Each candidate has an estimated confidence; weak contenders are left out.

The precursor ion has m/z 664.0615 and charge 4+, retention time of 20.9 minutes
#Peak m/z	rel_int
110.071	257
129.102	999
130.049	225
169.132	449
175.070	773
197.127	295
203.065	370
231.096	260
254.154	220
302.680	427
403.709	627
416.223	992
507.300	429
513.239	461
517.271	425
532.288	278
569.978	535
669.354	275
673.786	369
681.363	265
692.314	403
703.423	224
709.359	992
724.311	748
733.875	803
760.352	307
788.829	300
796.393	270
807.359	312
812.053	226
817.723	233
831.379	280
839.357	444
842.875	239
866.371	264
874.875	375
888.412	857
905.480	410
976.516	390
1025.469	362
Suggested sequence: DSPGRPVPVATETSSM(+15.99)HGANETPSGR (confidence 0.98)
Calculated mass: 2652.2198 Da; Mass error: -1.1 ppm; Cleavages seen: 14 of 25; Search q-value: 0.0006; Source protein: Transforming acidic coiled-coil-containing protein 3 (TACC3, Q9Y6A5); Protein positions: 569-594; Measured neutral mass: 2652.217 Da
Ion assignments:
| m/z | ion |
|---|---|
| 110.07 | immonium H |
| 169.13 | internal PV-CO |
| 175.07 | a_2 |
| 197.13 | internal PV |
| 203.07 | b_2 |
| 231.10 | internal TE |
| 403.71 | b_8++ |
| 416.22 | y_4 |
| 507.30 | internal PGRPV |
| 513.24 | b_5 |
| 517.27 | y_5 |
| 673.79 | y_13++ |
| 681.36 | a_7 |
| 692.31 | y_14-CH4SO++ |
| 709.36 | b_7 |
| 724.31 | y_14++ |
| 760.35 | y_7 |
| 788.83 | y_15++ |
| 807.36 | y_16-CH4SO++ |
| 817.72 | y_24+++ |
| 839.36 | y_16++ |
| 842.88 | y_17-CH4SO++ |
| 874.88 | y_17++ |
| 888.41 | y_9 |
| 905.48 | b_9 |
| 976.52 | b_10 |
| 1025.47 | y_10 |

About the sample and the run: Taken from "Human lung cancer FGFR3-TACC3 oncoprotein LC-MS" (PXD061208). The sample under study is from Homo sapiens. Sample details: strain: A549; material: cell lysate immunoprecipitate; extract: anti-FLAG immunoprecipitation. The proteins had been digested by trypsin. Precursors were fragmented using HCD; instrument: Orbitrap Exploris 480.